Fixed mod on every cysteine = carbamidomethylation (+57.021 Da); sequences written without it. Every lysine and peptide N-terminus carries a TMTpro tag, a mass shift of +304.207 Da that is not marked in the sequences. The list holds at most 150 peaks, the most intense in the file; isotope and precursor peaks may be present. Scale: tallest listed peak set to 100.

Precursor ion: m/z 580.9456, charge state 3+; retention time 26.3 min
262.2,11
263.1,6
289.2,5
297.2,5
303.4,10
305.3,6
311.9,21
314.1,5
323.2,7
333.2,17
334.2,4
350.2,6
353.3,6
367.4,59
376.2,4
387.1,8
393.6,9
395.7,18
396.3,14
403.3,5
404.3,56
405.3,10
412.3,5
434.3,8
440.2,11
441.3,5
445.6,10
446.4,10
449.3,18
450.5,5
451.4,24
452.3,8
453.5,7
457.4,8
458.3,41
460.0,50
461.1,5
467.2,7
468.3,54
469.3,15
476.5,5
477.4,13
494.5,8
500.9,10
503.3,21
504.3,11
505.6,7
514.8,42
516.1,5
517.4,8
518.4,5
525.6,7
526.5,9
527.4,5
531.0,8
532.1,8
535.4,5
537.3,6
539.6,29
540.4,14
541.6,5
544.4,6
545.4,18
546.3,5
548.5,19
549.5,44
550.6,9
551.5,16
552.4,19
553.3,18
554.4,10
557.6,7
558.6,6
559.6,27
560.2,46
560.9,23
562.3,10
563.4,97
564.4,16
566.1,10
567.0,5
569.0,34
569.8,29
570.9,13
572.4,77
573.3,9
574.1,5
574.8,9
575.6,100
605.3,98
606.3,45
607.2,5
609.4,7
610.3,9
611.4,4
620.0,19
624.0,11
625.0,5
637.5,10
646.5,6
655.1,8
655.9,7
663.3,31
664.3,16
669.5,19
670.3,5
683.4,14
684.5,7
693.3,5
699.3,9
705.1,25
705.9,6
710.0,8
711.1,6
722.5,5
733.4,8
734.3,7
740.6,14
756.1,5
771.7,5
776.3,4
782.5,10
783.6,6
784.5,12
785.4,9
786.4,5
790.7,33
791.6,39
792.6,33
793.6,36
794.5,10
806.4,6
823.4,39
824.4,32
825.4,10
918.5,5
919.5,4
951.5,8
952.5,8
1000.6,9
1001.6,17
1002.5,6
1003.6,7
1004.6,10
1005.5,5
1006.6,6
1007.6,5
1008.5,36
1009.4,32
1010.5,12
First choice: YHQGQCCVAASR, probability 0.99
PTMs: only the fixed ones | Calculated mass: 1739.8156 Da | Error: -0.4 ppm | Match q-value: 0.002 | Source protein: Aldehyde dehydrogenase 1A1 (Aldh1a1, P51647) | Location: 297-308 | Stretches of unproven order: S11-R12
Peaks accounted for:
262.2,y2
303.4,b2^2
333.2,y3
367.4,b3^2
404.3,y4
405.3,y4 isotope
460.0,b5^2
468.3,b1
469.3,b1 isotope
503.3,y5
569.0,y10^2
605.3,b2
606.3,b2 isotope
620.0,b7^2
637.5,y11^2
663.3,y6
664.3,y6 isotope
669.5,b8^2
705.1,b9^2
733.4,b3
740.6,b10^2
823.4,y7
918.5,b5
951.5,y8
1008.5,y9

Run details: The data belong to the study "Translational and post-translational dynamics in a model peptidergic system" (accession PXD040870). This sample is of Rattus norvegicus origin. Sample conditions: strain: Sprague Dawley; material: supraoptic nucleus (neuronal cell bodies); group: treatments mixed within TMT plex: control and 48 h water deprivation; fraction: 12. Digestion of the proteins employed trypsin. The measurements used Orbitrap Fusion Lumos as the mass spectrometer and CID for fragmentation. MS2 resolution: low (0.5 m/z tolerance).